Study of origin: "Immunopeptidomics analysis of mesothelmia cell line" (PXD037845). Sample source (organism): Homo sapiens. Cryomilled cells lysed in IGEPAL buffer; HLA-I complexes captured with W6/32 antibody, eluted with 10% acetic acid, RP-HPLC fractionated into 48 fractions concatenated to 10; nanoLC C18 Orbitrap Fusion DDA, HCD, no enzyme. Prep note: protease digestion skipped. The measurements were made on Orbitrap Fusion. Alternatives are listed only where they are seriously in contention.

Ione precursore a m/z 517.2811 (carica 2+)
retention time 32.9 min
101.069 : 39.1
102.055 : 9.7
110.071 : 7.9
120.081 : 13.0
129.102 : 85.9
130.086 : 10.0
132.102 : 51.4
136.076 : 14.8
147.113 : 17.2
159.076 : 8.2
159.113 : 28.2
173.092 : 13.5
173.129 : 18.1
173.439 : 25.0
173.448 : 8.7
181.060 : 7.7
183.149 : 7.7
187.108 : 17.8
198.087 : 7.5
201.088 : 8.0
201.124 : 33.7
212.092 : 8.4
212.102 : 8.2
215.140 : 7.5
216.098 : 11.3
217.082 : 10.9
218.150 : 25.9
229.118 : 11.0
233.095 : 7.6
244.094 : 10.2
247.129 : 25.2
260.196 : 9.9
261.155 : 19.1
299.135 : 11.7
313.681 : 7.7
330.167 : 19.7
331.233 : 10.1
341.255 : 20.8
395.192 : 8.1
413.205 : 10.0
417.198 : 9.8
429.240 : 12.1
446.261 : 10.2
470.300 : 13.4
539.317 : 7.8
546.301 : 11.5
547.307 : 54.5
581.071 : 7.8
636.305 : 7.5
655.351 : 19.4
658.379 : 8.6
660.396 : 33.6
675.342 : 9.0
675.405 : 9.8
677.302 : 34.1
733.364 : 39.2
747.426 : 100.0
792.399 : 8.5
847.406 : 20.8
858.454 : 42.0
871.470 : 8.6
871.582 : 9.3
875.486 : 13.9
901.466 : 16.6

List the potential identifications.
1. ASQSLTDIAK: near certain, 99%

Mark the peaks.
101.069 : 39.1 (imm. Q)
102.055 : 9.7 (n/a)
110.071 : 7.9 (n/a)
120.081 : 13.0 (n/a)
129.102 : 85.9 (y1-H2O)
130.086 : 10.0 (y1-NH3)
132.102 : 51.4 (n/a)
136.076 : 14.8 (n/a)
147.113 : 17.2 (y1)
159.076 : 8.2 (b2)
159.113 : 28.2 (n/a)
173.092 : 13.5 (n/a)
173.129 : 18.1 (n/a)
173.439 : 25.0 (n/a)
173.448 : 8.7 (n/a)
181.060 : 7.7 (n/a)
183.149 : 7.7 (n/a)
187.108 : 17.8 (n/a)
198.087 : 7.5 (n/a)
201.088 : 8.0 (n/a)
201.124 : 33.7 (y2-NH3)
212.092 : 8.4 (n/a)
212.102 : 8.2 (n/a)
215.140 : 7.5 (n/a)
216.098 : 11.3 (n/a)
217.082 : 10.9 (n/a)
218.150 : 25.9 (y2)
229.118 : 11.0 (n/a)
233.095 : 7.6 (n/a)
244.094 : 10.2 (n/a)
247.129 : 25.2 (n/a)
260.196 : 9.9 (n/a)
261.155 : 19.1 (n/a)
299.135 : 11.7 (n/a)
313.681 : 7.7 (n/a)
330.167 : 19.7 (int LTD)
331.233 : 10.1 (y3)
341.255 : 20.8 (n/a)
395.192 : 8.1 (n/a)
413.205 : 10.0 (n/a)
417.198 : 9.8 (int SLTD)
429.240 : 12.1 (y4-NH3)
446.261 : 10.2 (y4)
470.300 : 13.4 (n/a)
539.317 : 7.8 (n/a)
546.301 : 11.5 (n/a)
547.307 : 54.5 (y5)
581.071 : 7.8 (n/a)
636.305 : 7.5 (n/a)
655.351 : 19.4 (n/a)
658.379 : 8.6 (n/a)
660.396 : 33.6 (y6)
675.342 : 9.0 (n/a)
675.405 : 9.8 (n/a)
677.302 : 34.1 (n/a)
733.364 : 39.2 (n/a)
747.426 : 100.0 (y7)
792.399 : 8.5 (n/a)
847.406 : 20.8 (n/a)
858.454 : 42.0 (y8-NH3)
871.470 : 8.6 (n/a)
871.582 : 9.3 (n/a)
875.486 : 13.9 (y8)
901.466 : 16.6 (n/a)
Probably co-isolated: KVIESTQDL [z=2] - 132.10 = y1, 247.13 = y2, 341.26 = b3, 470.30 = b4, 658.38 = b6, 901.47 = b8